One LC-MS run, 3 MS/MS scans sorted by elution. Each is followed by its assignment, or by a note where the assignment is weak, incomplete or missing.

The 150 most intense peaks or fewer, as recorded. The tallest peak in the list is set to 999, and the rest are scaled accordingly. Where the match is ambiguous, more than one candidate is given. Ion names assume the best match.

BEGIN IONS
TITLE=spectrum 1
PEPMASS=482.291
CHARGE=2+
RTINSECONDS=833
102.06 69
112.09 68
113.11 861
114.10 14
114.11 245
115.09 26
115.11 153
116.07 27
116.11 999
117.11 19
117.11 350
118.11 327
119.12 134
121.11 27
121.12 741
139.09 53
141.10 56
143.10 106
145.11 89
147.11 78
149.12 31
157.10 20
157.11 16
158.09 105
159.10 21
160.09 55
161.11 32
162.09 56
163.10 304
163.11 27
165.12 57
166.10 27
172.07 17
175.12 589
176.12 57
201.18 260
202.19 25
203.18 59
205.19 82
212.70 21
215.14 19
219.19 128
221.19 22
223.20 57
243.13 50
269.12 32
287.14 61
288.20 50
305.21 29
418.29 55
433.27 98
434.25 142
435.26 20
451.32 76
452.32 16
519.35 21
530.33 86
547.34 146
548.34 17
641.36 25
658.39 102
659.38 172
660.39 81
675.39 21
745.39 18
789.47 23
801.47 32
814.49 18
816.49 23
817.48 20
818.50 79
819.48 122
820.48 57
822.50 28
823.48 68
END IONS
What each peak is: no ion series assigned
Suggested sequence: unassigned

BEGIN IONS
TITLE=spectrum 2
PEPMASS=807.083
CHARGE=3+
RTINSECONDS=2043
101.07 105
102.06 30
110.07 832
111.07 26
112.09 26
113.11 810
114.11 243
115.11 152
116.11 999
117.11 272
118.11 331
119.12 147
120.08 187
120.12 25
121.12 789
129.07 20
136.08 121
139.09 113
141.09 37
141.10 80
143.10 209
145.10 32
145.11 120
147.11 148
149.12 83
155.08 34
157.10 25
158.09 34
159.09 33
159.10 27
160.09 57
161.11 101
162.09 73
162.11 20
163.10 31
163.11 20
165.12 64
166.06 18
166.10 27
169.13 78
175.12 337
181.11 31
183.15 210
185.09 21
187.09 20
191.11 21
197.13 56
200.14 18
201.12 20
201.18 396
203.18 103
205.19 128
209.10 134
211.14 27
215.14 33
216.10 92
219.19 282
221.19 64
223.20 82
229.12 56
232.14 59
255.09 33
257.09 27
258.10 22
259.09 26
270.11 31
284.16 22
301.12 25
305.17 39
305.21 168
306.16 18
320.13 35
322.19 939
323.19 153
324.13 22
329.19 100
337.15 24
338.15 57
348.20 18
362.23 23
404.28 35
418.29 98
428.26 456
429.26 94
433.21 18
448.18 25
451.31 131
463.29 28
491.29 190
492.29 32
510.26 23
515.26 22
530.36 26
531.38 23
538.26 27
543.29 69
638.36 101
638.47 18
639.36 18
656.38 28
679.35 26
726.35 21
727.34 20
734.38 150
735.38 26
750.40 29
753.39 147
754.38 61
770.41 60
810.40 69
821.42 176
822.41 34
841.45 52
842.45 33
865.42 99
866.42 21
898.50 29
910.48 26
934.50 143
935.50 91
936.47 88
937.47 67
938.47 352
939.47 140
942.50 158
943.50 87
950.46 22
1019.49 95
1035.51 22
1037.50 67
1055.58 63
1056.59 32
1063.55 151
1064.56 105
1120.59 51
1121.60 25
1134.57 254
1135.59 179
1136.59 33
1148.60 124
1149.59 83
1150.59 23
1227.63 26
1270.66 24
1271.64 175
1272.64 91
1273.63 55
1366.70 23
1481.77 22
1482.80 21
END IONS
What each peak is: no ion series assigned
Suggested sequence: unknown

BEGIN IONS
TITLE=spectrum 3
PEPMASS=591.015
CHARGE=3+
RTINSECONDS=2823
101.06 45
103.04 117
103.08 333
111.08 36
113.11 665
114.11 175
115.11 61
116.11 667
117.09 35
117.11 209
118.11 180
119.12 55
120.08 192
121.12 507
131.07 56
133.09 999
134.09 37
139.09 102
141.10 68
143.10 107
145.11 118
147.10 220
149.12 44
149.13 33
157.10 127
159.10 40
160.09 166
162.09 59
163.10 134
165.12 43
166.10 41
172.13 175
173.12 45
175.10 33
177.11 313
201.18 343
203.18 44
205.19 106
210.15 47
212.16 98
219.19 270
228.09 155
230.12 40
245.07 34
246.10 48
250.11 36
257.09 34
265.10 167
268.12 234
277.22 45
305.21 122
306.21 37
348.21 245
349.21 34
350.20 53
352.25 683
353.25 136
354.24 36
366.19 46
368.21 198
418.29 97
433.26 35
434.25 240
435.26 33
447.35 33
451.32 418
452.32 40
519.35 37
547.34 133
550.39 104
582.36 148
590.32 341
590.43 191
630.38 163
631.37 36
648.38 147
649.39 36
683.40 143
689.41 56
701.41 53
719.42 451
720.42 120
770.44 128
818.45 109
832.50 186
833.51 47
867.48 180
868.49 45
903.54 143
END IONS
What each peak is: no ion series assigned
Suggested sequence: unidentified

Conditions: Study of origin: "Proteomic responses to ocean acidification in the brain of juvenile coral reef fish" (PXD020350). The origin of the sample is Acanthochromis polyacanthus. The study examines how elevated CO2 (short-term, long-term developmental and inter-generational exposure) affects the brain proteome of 5-week-old juvenile spiny damselfish whose parents were either behaviourally sensitive or tolerant to elevated CO2. Pools of three brains per treatment and parental phenotype were labelled with iTRAQ 8-plex, giving two experiments (two family lines) each mixing four CO2 treatments for two parental phenotypes. The digest was prepared with trypsin. Recorded on Q Exactive HF.